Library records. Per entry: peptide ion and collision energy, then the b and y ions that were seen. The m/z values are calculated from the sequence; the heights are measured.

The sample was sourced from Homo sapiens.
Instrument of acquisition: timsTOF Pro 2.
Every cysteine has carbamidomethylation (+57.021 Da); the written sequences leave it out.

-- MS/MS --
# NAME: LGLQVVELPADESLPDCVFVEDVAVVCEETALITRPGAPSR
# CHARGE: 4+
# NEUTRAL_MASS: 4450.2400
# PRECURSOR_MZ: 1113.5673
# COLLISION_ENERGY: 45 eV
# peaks
    412.255 / 38 "b4"
    511.324 / 100 "b5"
    569.838 / 87 "y11^2"
    610.392 / 28 "b6"
    684.883 / 23 "y13^2"
    739.435 / 21 "b7"
    740.416 / 87 "y7"
    749.405 / 21 "y14^2"
    852.519 / 43 "b8"
    928.488 / 10 "y17^2"
    964.007 / 66 "y18^2"
    1013.541 / 10 "y19^2"
    1135.576 / 12 "y21^2"
    1185.110 / 51 "y22^2"
    1258.644 / 19 "y23^2"
    1351.710 / 52 "b13"
    1464.794 / 22 "b14"
    1494.234 / 22 "y27^2"

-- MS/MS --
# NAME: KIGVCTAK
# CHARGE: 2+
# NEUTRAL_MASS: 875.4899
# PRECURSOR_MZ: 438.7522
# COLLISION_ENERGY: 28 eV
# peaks
    242.186 / 19 "b2"
    319.198 / 75 "y3"
    479.228 / 41 "y4"
    578.297 / 100 "y5"
    635.318 / 98 "y6"
    659.354 / 23 "b6"
    730.392 / 70 "b7"
    748.402 / 64 "y7"

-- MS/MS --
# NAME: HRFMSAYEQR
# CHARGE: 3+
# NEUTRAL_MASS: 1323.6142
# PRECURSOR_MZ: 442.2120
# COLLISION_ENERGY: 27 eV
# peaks
    221.121 / 70 "b3^2"
    286.642 / 100 "b4^2"
    294.167 / 54 "b2"
    303.178 / 46 "y2"
    330.158 / 57 "b5^2"
    365.676 / 26 "b6^2"
    377.180 / 27 "y6^2"
    432.220 / 58 "y3"
    441.236 / 14 "b3"
    572.276 / 26 "b4"
    594.285 / 8 "y9^2"
    595.283 / 61 "y4"
    659.308 / 37 "b5"
    666.321 / 44 "y5"
    730.345 / 31 "b6"
    753.353 / 35 "y6"
    884.393 / 22 "y7"
    893.409 / 7 "b7"
    1031.462 / 17 "y8"

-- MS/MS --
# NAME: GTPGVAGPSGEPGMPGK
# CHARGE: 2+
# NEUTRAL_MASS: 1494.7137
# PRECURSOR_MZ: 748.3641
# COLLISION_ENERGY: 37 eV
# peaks
    256.129 / 100 "b3"
    489.249 / 12 "y5"
    637.330 / 12 "b8"
    724.362 / 26 "b9"
    781.384 / 56 "b10"
    859.398 / 31 "y9"
    1007.479 / 62 "b12"
    1240.599 / 59 "y14"

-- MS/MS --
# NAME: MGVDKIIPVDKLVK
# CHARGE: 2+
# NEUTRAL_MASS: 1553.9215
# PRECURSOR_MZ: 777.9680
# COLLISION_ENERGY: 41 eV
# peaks
    246.181 / 78 "y2"
    288.138 / 45 "b3"
    359.265 / 47 "y3"
    403.165 / 46 "b4"
    487.360 / 51 "y4"
    531.260 / 61 "b5"
    602.387 / 10 "y5"
    644.344 / 93 "b6"
    701.456 / 40 "y6"
    757.428 / 43 "b7"
    798.508 / 81 "y7"
    911.592 / 100 "y8"
    953.549 / 42 "b9"
    1024.677 / 28 "y9"
    1068.576 / 53 "b10"
    1152.771 / 44 "y10"
    1267.798 / 25 "y11"
    1309.755 / 11 "b12"
    1408.823 / 38 "b13"
    1423.888 / 10 "y13"